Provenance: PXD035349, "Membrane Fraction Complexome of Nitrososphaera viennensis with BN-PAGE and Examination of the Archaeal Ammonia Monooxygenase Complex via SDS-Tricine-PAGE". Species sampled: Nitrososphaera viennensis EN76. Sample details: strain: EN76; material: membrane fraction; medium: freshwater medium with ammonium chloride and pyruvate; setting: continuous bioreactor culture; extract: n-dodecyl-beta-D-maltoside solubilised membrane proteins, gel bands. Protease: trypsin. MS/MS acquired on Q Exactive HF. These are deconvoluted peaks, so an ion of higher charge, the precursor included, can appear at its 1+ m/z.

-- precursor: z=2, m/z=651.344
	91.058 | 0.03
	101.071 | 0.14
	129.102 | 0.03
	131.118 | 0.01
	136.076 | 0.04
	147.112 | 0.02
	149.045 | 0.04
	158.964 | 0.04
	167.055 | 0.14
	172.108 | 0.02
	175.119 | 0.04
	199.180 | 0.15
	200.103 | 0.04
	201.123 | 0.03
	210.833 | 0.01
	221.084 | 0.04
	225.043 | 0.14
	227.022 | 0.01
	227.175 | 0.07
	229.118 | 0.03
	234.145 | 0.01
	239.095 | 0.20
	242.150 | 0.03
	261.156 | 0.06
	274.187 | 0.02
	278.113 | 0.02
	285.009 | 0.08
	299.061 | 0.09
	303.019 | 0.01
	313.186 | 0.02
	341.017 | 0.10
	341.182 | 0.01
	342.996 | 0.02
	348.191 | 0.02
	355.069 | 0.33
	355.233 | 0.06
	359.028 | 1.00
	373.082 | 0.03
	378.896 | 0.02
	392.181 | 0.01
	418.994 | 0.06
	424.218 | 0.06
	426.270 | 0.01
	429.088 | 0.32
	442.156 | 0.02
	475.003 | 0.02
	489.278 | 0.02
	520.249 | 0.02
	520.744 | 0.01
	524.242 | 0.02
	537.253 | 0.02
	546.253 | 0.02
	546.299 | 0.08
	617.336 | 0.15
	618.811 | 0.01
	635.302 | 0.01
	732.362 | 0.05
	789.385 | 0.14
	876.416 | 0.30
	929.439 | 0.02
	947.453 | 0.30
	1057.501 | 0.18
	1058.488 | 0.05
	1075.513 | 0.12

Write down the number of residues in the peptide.
13 residues in total.

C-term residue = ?
The residue is arginine (R).

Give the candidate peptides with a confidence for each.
{"LLQASGDAGSQVR": "high, 99%"}

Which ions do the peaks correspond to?
mz,ion
175.12,y1
274.19,y2
489.28,y4
546.30,y5
617.34,y6
732.36,y7
789.39,y8
876.42,y9
947.45,y10
1075.51,y11
227.18,b2
355.23,b3
426.27,b4
929.44,y10-H2O
1057.50,y11-H2O
1058.49,y11-NH3
199.18,a2
313.19,internal-LQA
101.07,immonium Q

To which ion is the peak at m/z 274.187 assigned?
The annotation at m/z 274.187 is y2, which stands for the last 2 residues (VR), charge 1+.

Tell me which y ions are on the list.
y1, y2, y4, y5, y6, y7, y8, y9, y10 and y11.

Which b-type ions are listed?
b2, b3 and b4.

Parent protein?
Uncharacterized protein (NVIE_020090, A0A060HM57), residues 164 to 176.